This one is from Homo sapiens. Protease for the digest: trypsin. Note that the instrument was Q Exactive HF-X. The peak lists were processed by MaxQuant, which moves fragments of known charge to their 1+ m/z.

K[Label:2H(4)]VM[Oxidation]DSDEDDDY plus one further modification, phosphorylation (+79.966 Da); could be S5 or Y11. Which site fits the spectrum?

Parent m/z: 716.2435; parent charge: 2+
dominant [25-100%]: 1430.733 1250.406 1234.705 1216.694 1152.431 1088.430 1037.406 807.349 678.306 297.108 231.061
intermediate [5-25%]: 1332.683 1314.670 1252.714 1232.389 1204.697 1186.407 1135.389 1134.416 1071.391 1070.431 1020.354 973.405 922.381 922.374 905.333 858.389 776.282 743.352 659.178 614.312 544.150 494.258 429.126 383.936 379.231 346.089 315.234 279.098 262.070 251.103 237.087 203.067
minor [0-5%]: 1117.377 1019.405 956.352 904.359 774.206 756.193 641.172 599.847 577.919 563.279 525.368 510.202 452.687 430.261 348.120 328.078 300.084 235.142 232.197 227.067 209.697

S5, not Y11, is consistent with y2 at 297.108, b9 at 1135.389 and b10 at 1250.406. Site: S5. Peptide: K[Label:2H(4)]VM[Oxidation]DS[Phospho]DEDDDY.

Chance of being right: 99%
Peak assignments: 203.067 is int(DD-CO); 231.061 is int(DD); 232.197 is b2; 279.098 is y2-H2O; 297.108 is y2; 315.234 is b3-CH4SO; 346.089 is int(DDD); 379.231 is b3; 430.261 is b4-CH4SO; 494.258 is b4; 563.279 is b5-H3PO4; 678.306 is b6-H3PO4; 776.282 is b6; 807.349 is b7-H3PO4; 905.333 is b7; 922.374 is b8-H3PO4; 956.352 is b8-CH4SO; 1020.354 is b8; 1037.406 is b9-H3PO4; 1071.391 is b9-CH4SO; 1117.377 is b9-H2O; 1135.389 is b9; 1152.431 is b10-H3PO4; 1186.407 is b10-CH4SO; 1232.389 is b10-H2O; 1250.406 is b10